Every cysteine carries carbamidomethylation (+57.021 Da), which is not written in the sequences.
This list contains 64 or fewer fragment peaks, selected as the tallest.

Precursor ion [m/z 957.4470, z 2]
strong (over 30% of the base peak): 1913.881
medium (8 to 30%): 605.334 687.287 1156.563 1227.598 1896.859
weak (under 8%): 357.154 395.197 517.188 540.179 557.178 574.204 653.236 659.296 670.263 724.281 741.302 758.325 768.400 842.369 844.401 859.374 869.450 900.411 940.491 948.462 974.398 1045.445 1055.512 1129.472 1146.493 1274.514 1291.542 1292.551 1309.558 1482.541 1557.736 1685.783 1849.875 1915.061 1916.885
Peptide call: NNQCGIATDATYPIM(+15.99)TK, confident
Formula: C79H128N22O29S2; Theoretical neutral mass: 1912.8659 Da; Mass error: +7.1 ppm; Backbone bonds with an ion: 13 of 16; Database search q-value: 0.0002; Protein match: Cathepsin cysteine protease (AM587_10005419, A0A0W8BVF0)
Interpreted peaks:
- b3+, 357.154
- y3+, 395.197
- b4+, 517.188
- b5-NH3+, 557.178
- b5+, 574.204
- y5+, 605.334
- a6+, 659.296
- b6-NH3+, 670.263
- b6+, 687.287
- b7-NH3+, 741.302
- b7+, 758.325
- y6+, 768.400
- b8+, 859.374
- y7+, 869.450
- y16++, 900.411
- y8+, 940.491
- b9+, 974.398
- b10+, 1045.445
- y9+, 1055.512
- b11-NH3+, 1129.472
- b11+, 1146.493
- y10+, 1156.563
- y11+, 1227.598
- b12-H2O+, 1291.542
- b12+, 1309.558
- y14+, 1557.736
- y15+, 1685.783
- parent+, 1913.881

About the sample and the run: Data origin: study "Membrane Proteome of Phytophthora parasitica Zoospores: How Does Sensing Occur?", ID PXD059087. The sample was taken from Phytophthora nicotianae. The sample was digested using trypsin. MS used: timsTOF Pro.